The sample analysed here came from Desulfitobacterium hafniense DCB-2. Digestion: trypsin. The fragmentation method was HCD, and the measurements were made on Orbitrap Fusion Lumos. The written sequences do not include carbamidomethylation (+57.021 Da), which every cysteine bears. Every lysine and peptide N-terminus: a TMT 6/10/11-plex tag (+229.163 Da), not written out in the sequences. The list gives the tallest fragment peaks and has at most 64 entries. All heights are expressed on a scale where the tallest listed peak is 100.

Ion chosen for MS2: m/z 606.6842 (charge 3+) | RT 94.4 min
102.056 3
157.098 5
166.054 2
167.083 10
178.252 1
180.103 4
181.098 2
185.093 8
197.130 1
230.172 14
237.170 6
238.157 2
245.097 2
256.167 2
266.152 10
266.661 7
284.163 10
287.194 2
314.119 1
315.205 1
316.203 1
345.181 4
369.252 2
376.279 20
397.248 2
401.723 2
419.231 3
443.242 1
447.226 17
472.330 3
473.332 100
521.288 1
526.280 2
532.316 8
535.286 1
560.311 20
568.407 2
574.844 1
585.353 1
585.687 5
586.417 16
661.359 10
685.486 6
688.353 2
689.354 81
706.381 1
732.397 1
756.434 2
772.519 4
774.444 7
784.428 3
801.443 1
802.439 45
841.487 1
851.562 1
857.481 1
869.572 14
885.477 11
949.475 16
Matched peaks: 102.056 is imm. E; 157.098 is PS-CO internal; 167.083 is PS-H2O internal; 185.093 is PS internal; 230.172 is tag ion; 237.170 is y2++; 245.097 is M(ox)P internal; 266.152 is PSV-H2O internal; 284.163 is PSV internal; 287.194 is b1+; 376.279 is y1+; 397.248 is PSVL internal; 419.231 is a2+; 447.226 is b2+; 473.332 is y2+; 532.316 is a3+; 560.311 is b3+; 568.407 is y3-H2O+; 585.353 is precursor-CH4SO+++; 586.417 is y3+; 661.359 is a4+; 685.486 is y4+; 689.354 is b4+; 772.519 is y5+; 774.444 is a5+; 784.428 is b5-H2O+; 802.439 is b5+; 851.562 is y6-H2O+; 869.572 is y6+; 885.477 is b6-CH4SO+; 949.475 is b6+
First choice: GCIELM(ox)PSVLPK
Probability correct: 99%
Formula: C75[13C]8H142N16[15N]2O22S2
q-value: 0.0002
Source protein: Formate dehydrogenase (Dhaf_1509, B8FP36)
Organism: Desulfitobacterium hafniense